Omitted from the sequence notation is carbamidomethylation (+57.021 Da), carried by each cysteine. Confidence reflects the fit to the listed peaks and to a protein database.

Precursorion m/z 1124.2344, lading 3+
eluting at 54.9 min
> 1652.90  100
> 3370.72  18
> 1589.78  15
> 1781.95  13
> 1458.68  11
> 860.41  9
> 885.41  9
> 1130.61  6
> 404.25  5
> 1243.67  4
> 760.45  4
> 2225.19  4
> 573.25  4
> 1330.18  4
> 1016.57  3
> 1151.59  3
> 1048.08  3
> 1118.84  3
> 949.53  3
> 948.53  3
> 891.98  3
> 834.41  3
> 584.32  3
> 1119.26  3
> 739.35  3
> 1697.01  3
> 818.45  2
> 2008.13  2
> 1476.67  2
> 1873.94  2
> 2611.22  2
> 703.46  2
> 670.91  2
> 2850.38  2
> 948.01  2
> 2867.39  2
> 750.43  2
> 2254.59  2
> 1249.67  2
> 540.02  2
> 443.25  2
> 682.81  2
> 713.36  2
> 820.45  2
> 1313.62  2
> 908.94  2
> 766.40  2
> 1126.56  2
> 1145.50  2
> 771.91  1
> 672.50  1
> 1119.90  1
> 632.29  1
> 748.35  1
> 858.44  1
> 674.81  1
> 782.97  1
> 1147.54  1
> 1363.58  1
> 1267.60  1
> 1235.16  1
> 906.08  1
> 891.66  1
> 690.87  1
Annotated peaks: y4+ at 404.25; SILE internal at 443.25; b5+ at 584.32; b6+ at 713.36; y8+ at 760.45; y17-NH3++ at 818.45; b8+ at 885.41; y19++ at 948.01; y10+ at 1016.57; y21++ at 1048.08; y11+ at 1130.61; y24-NH3++ at 1235.16; y24++ at 1243.67; b12+ at 1363.58; b13-H2O+ at 1458.68; b13+ at 1476.67; b14+ at 1589.78; y17+ at 1652.90; y18+ at 1781.95; y20+ at 2008.13; b24+ at 2611.22; b27-H2O+ at 2850.38; parent+ at 3370.72
Peptide candidates:
- VGIWQEGDPYMSILEPGPTGINQQGTVVGSIK	0.90
Modifications: none | Elemental formula: C150H236N38O48S | Calculated monoisotopic mass: 3369.6915 Da | Precursor mass error: -3.0 ppm | Backbone bonds with an ion: 12 of 31 | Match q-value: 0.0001 | Source protein: SusC-like TonB-dependent receptor (Fjoh_3882, A5FD25) | Neutral mass: 3369.681 Da | Stretches of unproven order: V1-Q5, G7-D8, P9-M11, P16-I21, G25-V28, G29-K32

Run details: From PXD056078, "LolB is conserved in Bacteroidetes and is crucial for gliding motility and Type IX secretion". Organism of origin: Flavobacterium johnsoniae. Protein cleavage by trypsin. Spectrometer: timsTOF Pro.